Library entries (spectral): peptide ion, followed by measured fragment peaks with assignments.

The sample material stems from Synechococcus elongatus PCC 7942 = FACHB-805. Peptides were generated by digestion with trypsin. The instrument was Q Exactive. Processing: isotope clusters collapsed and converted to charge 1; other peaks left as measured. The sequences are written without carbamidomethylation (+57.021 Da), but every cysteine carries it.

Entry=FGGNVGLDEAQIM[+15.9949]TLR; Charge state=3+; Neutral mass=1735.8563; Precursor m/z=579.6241
mz | intensity | ion
:-: | :-: | :-:
110.071 | 738 | 
115.075 | 668 | 
120.081 | 9999 | F immonium
123.080 | 845 | 
127.086 | 1793 | 
129.102 | 2780 | 
129.896 | 510 | 
133.086 | 728 | 
135.080 | 1175 | 
136.075 | 5624 | 
140.143 | 524 | 
143.118 | 1106 | 
144.047 | 735 | 
147.112 | 594 | 
150.431 | 459 | 
157.132 | 549 | 
163.111 | 8432 | 
166.966 | 607 | 
169.085 | 656 | 
169.230 | 669 | 
175.119 | 4599 | y1
177.049 | 594 | 
178.052 | 2355 | 
180.102 | 538 | 
187.108 | 573 | 
197.129 | 619 | 
199.180 | 2112 | 
201.122 | 1214 | 
205.097 | 1665 | b2
207.113 | 646 | 
210.024 | 2705 | 
214.118 | 688 | 
217.081 | 679 | 
233.164 | 672 | 
235.109 | 596 | 
245.076 | 3991 | 
262.118 | 716 | b3
288.202 | 700 | y2
316.114 | 1056 | DEA internal
321.131 | 1251 | 
337.125 | 874 | 
347.204 | 920 | 
353.157 | 729 | 
389.249 | 4101 | y3
430.207 | 1371 | 
436.712 | 633 | 
450.960 | 687 | 
458.203 | 1171 | b5-17
472.286 | 3015 | y4-64
475.228 | 1382 | b5
536.284 | 4663 | y4
547.324 | 1178 | 
585.370 | 2842 | y5-64
600.319 | 825 | 
649.370 | 2073 | y5
676.354 | 2367 | 
713.428 | 1644 | y6-64
766.011 | 799 | 
777.421 | 2262 | y6
839.432 | 1669 | 
848.467 | 821 | y7
910.462 | 1621 | 
989.796 | 922 | 
1128.537 | 817 | 
Match probability: 99%